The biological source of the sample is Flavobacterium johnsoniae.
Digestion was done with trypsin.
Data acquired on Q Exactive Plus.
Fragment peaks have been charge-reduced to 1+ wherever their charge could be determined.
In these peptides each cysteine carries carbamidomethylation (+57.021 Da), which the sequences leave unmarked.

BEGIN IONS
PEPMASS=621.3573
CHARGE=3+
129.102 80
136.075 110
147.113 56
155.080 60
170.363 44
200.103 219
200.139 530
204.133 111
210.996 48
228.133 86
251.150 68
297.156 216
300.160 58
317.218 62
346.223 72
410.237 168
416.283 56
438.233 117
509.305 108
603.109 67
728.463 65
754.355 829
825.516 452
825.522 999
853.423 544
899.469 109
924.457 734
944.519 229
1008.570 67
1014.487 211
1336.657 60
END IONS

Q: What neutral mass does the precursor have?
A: It comes to 1861.050 Da, via (m/z − 1.00728) × 3.

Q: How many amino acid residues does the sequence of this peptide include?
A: 18 residues.

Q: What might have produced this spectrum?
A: HILMDSGVALPAQIVLGK
Confidence in the match: near certain

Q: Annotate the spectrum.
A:
ion	m/z
y8	825.522
b7	754.355
b9	924.457
b8	853.423
internal-AQ	200.103
internal-PAQ	297.156
internal-LPAQ	410.237
y2	204.133
internal-PAQIV	509.305
internal-GVA	228.133
y1-H2O	129.102
b3-H2O	346.223
b2	251.150
y7	728.463
y3	317.218
y4	416.283
y1	147.113